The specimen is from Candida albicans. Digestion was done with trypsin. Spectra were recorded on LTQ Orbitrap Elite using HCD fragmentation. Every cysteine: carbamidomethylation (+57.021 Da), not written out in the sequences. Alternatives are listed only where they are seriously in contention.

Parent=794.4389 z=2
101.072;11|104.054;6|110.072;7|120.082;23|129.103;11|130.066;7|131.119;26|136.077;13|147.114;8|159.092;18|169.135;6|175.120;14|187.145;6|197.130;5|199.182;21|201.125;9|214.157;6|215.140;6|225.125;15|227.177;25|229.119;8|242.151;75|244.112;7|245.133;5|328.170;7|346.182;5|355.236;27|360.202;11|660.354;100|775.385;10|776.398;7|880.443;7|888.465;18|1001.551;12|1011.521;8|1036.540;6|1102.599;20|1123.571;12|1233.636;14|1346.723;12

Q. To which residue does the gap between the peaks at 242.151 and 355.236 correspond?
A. The gap amounts to 113.085; the matching residue is leucine or isoleucine (L/I) at residue mass 113.084.

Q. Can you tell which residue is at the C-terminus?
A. It is arginine (R).

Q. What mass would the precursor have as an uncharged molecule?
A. 1586.863 Da, the result of (m/z minus 1.00728) times 2.

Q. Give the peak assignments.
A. 175.12: y1 +R, 660.35: y6, 775.39: y7 +D, 888.47: y8 +I, 1001.55: y9 +I, 1102.60: y10 +T, 1233.64: y11 +M, 1346.72: y12 +L, 242.15: b2 +LQ, 355.24: b3 +L, 225.13: b2-17, 214.16: a2, 187.15: internal TI-28, 197.13: internal TI-18, 199.18: internal II-28, 201.13: internal ID-28, 215.14: internal TI, 227.18: internal II, 229.12: internal ID, 245.13: internal LM, 328.17: internal LMT-18, 346.18: internal LMT, 101.07: imm(Q), 104.05: imm(M)

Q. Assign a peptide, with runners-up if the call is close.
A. LQLMTIIDPSMGIR
Conf.: 99%

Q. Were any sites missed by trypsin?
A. None present.

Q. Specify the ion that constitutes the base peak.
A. The signal at m/z 660.354 is annotated y6: the last 6 residues (PSMGIR), charge 1+.

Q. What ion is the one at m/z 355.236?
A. Identity of m/z 355.236: b3 - the first 3 residues (LQL), charge 1+.

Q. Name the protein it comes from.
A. Acyl-coenzyme A oxidase (PXP2, Q5AJD6), residues 124 to 137.